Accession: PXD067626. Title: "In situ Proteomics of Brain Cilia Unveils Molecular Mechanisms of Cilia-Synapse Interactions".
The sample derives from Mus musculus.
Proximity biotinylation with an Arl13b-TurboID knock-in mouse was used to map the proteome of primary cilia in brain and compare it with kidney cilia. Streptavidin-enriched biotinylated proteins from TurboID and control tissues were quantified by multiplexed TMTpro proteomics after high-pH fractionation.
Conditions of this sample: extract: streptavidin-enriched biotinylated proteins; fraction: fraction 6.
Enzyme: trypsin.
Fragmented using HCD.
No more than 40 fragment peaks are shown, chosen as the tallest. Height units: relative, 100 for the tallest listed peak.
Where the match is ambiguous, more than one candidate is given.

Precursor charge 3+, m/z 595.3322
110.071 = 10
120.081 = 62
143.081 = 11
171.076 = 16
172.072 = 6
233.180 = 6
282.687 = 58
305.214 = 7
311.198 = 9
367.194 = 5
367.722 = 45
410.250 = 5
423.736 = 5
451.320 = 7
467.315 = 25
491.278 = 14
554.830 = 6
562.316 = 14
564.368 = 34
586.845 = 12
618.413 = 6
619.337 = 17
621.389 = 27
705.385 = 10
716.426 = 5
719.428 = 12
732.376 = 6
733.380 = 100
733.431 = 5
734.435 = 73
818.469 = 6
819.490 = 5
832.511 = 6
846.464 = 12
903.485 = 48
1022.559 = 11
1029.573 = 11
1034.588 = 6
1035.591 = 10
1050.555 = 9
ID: [TMTpro]-GEAGNIGFP[Oxidation]GP[Oxidation]K[TMTpro] - probable
Chemical formula: C67[13C]14H128N16[15N]4O24; Explained intensity: 82%; Measured neutral mass: 1782.975 Da; Order taken from the database: G1-E2
Marked peaks: {"120.08": "F immonium", "143.08": "internal P[Oxidation]G-CO", "171.08": "internal P[Oxidation]G", "172.07": "internal GN", "282.69": "y2^2+", "305.21": "cleaved tag", "311.20": "y3^2+", "367.72": "y4^2+", "451.32": "y1", "491.28": "b2", "562.32": "b3", "564.37": "y2", "619.34": "b4", "621.39": "y3", "705.39": "a5", "716.43": "y4-H2O", "733.38": "b5", "734.44": "y4", "818.47": "a6", "846.46": "b6", "903.49": "b7", "1022.56": "a8", "1034.59": "y7-NH3", "1050.56": "b8"}